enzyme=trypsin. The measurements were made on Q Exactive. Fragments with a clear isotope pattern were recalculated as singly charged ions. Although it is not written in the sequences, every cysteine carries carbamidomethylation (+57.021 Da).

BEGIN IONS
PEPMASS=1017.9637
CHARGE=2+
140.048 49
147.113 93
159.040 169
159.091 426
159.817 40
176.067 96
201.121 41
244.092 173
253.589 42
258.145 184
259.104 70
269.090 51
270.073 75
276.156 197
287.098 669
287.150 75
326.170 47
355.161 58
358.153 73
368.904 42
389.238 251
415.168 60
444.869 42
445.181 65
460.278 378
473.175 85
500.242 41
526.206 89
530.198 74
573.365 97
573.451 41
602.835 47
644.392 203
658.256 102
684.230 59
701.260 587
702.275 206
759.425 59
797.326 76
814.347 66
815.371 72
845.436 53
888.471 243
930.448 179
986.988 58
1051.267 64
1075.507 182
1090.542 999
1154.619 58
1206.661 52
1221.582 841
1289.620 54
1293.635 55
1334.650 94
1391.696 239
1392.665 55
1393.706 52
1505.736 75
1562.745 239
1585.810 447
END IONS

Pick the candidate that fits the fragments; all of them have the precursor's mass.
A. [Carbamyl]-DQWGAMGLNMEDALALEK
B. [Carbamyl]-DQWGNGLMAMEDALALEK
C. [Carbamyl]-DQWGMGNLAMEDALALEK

The answer is B.

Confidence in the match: 85%
Peak assignments:
mz,ion
147.11,y1
159.04,b1
159.09,immonium W
258.15,y2-H2O
259.10,a2
269.09,b2-H2O
270.07,b2-NH3
276.16,y2
287.10,b2
358.15,internal-WGN
389.24,y3
415.17,internal-WGNG
445.18,a3
460.28,y4
473.18,b3
530.20,b4
573.37,y5
644.39,y6
684.23,b6-NH3
701.26,b6
759.43,y7
797.33,b7-NH3
814.35,b7
888.47,y8
930.45,y17-NH3²⁺
1090.54,y10
1221.58,y11
1334.65,y12
1391.70,y13
1505.74,y14
1562.75,y15